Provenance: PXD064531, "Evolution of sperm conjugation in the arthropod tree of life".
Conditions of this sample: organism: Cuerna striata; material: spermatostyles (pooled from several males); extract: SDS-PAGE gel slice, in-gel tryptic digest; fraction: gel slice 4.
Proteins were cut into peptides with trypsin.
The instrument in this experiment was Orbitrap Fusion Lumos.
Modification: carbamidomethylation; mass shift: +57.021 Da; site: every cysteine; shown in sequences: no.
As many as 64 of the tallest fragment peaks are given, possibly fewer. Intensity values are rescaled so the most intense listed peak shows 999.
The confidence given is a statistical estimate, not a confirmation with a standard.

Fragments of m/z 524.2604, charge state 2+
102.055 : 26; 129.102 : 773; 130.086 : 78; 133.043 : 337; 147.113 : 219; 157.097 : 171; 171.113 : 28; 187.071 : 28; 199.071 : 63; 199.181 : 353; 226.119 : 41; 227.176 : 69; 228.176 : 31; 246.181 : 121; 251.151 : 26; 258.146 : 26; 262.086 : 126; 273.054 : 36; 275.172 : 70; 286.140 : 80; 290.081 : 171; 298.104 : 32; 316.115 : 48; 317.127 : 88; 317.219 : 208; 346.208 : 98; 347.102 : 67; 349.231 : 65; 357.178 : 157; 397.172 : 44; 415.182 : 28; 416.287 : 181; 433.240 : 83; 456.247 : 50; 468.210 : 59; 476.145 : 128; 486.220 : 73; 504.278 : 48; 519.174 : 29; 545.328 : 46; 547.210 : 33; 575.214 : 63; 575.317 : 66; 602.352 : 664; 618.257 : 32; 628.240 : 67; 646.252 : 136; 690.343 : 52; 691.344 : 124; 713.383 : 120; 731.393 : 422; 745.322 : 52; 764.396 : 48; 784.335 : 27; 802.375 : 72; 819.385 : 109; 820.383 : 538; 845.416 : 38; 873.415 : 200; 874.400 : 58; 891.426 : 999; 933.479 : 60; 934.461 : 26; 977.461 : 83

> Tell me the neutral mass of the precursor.
A neutral mass of 1046.506 Da follows from (m/z − 1.00728) × 2.

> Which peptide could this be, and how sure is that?
#1 GVCEGEVAVK	secure

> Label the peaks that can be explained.
147.113 [y1] | 246.181 [y2] | 317.219 [y3] | 416.287 [y4] | 545.328 [y5] | 602.352 [y6] | 731.393 [y7] | 891.426 [y8] | 157.097 [b2] | 317.127 [b3] | 130.086 [y1-NH3] | 713.383 [y7-H2O] | 873.415 [y8-H2O] | 874.400 [y8-NH3] | 784.335 [b8-H2O] | 129.102 [a2] | 171.113 [int(VA)] | 187.071 [int(EG)] | 262.086 [int(CE-CO)] | 286.140 [int(GEV)] | 290.081 [int(CE)] | 298.104 [int(EGE-H2O)] | 316.115 [int(EGE)] | 347.102 [int(CEG)] | 357.178 [int(GEVA)] | 415.182 [int(EGEV)] | 476.145 [int(CEGE)] | 102.055 [E immonium] | 133.043 [C(cam) immonium]

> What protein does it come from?
15-hydroxyprostaglandin dehydrogenase (g.22184, A0A1B6EI92, Cuerna arida), residues 19 to 28; it is shared, with other genes numbering 1.

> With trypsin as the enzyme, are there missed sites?
No site was missed.

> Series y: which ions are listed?
y1, y2, y3, y4, y5, y6, y7 and y8.